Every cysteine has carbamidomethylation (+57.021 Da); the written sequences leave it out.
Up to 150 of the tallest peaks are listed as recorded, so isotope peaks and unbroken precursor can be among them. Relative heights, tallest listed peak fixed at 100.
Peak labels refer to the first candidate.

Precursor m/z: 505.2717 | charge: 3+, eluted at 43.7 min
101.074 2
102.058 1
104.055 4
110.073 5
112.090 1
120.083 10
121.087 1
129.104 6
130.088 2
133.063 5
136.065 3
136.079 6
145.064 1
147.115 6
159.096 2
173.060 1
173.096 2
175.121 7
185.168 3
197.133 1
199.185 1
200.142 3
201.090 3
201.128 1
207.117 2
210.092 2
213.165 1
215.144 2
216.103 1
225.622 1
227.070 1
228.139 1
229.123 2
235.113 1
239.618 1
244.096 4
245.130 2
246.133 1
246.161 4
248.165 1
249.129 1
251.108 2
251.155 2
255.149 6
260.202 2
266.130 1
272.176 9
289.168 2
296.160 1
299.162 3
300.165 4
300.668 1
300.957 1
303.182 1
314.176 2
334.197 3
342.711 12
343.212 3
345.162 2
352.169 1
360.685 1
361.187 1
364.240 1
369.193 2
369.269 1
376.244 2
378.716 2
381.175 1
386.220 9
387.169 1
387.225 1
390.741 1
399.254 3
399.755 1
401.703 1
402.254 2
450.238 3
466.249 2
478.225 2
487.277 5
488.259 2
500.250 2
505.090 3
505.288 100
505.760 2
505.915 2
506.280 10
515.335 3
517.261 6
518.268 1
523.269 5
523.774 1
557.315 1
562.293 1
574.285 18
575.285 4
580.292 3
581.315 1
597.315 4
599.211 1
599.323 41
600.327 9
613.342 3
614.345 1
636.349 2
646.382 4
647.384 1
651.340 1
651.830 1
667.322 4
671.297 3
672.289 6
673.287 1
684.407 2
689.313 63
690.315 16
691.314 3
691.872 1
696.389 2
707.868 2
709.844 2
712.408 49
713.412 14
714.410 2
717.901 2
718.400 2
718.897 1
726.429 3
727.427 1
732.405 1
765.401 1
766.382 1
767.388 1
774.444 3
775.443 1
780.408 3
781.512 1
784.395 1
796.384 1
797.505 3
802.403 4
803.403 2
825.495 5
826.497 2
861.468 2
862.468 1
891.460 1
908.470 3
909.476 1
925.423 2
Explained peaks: 175.121 y1 +R, 272.176 y2 +P, 386.220 y3 +N, 517.261 y4 +M, 574.285 y5 +G, 689.313 y6 +N[+0.9840], 345.162 y6++, 802.403 y7 +L, 401.703 y7++, 707.868 y12++, 213.165 b2 +VL, 369.269 b3 +R, 599.323 b5 +DD, 300.165 b5++, 712.408 b6 +L, 825.495 b7 +L, 255.149 y2-NH3, 369.193 y3-NH3, 672.289 y6-NH3, 581.315 b5-H2O, 185.168 a2, 145.064 int N[+0.9840]G-CO, 173.060 int N[+0.9840]G, 201.128 int DL-CO, 229.123 int DL, 387.169 int RDD, 500.250 int LRDD, 104.055 immonium M, 112.090 immonium R-NH3, 300.668 b5++ M+1, 387.225 y3 M+1, 518.268 y4 M+1, 575.285 y5 M+1, 600.327 b5 M+1, 673.287 y6-NH3 M+1, 690.315 y6 M+1, 691.314 y6 M+2, 713.412 b6 M+1, 714.410 b6 M+2, 803.403 y7 M+1, 826.497 b7 M+1
Sequence: VLRDDLLN[+0.9840]GMNPR
How sure: very high, 99%
Modified residues: deamidation on N8; Bonds covered: 11 of 12; Protein match: ATP-dependent DNA helicase (pcrA, A0AAW8R718); Stretches of unproven order: none

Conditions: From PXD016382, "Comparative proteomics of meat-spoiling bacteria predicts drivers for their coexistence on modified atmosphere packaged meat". Sample conditions: material: bacterial cells; medium: meat simulation medium; time: exponential growth phase. The proteins had been digested by trypsin. Precursors were fragmented using HCD; instrument: Q Exactive HF-X.